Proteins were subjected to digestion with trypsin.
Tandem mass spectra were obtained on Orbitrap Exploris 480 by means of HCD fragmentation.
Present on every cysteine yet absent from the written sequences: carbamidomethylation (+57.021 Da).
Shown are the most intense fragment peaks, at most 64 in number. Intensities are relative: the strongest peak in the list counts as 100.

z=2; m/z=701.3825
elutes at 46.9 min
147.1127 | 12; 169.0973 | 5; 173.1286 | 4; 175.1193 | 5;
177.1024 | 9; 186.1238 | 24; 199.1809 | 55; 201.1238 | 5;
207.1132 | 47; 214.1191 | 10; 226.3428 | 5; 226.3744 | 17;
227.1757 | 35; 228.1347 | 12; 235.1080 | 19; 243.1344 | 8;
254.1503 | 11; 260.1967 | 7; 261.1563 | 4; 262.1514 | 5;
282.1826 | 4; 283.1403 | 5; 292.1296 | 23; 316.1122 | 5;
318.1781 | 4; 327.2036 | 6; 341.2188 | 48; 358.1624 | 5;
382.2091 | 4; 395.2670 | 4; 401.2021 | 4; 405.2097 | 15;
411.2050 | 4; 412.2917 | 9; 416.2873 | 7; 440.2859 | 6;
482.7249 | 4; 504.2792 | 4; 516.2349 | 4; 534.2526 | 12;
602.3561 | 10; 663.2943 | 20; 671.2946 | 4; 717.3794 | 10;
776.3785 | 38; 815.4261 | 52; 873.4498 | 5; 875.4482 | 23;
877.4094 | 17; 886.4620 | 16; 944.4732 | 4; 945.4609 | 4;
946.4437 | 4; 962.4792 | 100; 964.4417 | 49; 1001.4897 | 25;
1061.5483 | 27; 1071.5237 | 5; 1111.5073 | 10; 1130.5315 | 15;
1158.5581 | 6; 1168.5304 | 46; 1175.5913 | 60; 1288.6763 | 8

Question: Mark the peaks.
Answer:
147.1127 → y1
261.1563 → y2
318.1781 → y3
405.2097 → y4
534.2526 → y5
663.2943 → y6
776.3785 → y7
875.4482 → y8
962.4792 → y9
1061.5483 → y10
1175.5913 → y11
1288.6763 → y12
227.1757 → b2
341.2188 → b3
440.2859 → b4
944.4732 → y9-H2O
945.4609 → y9-NH3
1158.5581 → y11-NH3
199.1809 → a2
412.2917 → a4
186.1238 → int NV-CO
214.1191 → int NV
228.1347 → int LN
243.1344 → int IE
327.2036 → int LNV

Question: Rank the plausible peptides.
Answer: ILNVSVIEESGNK [99%]
Probable second peptide in the scan: AYGFSCDGEGVLK [z=2] - b2 235.1080, y2 260.1967, b3 292.1296, y4 416.2873, y7 717.3794, y8 877.4094, y9 964.4417, y10 1111.5073, y11 1168.5304